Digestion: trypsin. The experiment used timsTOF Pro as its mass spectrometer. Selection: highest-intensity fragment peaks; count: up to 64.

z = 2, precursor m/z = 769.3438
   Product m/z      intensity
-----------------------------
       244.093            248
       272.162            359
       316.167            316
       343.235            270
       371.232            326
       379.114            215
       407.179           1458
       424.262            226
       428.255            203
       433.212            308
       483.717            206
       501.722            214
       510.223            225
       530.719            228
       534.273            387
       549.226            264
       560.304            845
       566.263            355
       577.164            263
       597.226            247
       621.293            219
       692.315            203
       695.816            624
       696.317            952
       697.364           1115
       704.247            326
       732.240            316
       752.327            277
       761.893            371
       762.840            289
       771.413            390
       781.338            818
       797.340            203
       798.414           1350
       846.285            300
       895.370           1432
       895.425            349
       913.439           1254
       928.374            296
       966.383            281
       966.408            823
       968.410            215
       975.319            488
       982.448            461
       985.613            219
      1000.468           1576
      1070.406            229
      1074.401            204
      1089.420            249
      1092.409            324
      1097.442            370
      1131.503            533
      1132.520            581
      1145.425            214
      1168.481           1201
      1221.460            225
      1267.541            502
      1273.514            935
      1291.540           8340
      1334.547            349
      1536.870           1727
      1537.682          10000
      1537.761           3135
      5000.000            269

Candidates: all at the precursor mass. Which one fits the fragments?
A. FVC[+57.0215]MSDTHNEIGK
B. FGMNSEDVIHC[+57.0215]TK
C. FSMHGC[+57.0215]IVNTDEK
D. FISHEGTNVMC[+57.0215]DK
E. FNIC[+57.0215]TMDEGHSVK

The answer is FVC[+57.0215]MSDTHNEIGK, option A. Number of matched b and y ions: 13 for A, 1 for B, 1 for C, 1 for D and 1 for E.

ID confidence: 0.99
Labelled peaks: 1537.68 precursor, 1291.54 y11, 1000.47 y9, 407.18 b3, 798.41 y7, 913.44 y8, 697.36 y6, 696.32 y12²⁺+i, 1273.51 y11-H2O, 560.30 y5, 695.82 y12²⁺, 1131.50 y10, 982.45 y9-H2O, 566.26 y10²⁺, 895.43 y8-H2O, 1334.55 b11, 1092.41 b9, 1221.46 b10, 1074.40 b9-H2O, 428.26 y4-H2O
Likely also present: SAIVAMANC[+57.0215]STGSNR (2+, m/z 769.85): 272.16 b3, 371.23 b4, 433.21 y4, 621.29 y6, 895.37 y8, 966.41 y9, 1097.44 y10, 1168.48 y11